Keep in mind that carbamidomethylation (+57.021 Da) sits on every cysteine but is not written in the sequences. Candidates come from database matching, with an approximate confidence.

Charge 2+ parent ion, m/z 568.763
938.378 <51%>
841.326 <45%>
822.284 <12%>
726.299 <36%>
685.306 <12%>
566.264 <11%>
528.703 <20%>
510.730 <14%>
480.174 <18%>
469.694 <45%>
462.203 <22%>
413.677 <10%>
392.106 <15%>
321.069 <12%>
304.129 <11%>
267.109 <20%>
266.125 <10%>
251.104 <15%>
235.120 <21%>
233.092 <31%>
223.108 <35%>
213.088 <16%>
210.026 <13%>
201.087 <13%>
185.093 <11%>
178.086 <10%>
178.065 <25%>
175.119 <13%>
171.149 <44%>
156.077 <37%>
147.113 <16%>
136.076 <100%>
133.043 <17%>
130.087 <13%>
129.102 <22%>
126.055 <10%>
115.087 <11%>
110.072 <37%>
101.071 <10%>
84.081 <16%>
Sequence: VVPDCNNYR, 99%
Monoisotopic mass: 1135.5080 Da
Explained intensity: 40%
Source protein: Phosphatidylethanolamine-binding protein 4 (PEBP4, Q96S96)
Protein positions: 60-68
Species: Homo sapiens
Order not fixed by the main ion series: N6-Y8
Interpreted peaks: 175.12 y1, 566.26 y4, 726.30 y5, 841.33 y6, 938.38 y7, 469.69 y7^2, 171.15 a2, 133.04 imm. C(cam), 136.08 imm. Y

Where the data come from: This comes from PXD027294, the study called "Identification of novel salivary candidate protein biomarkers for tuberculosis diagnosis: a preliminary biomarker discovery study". Sample from Homo sapiens. The digesting enzyme was trypsin. MS2 spectra: HCD, acquired on Q Exactive.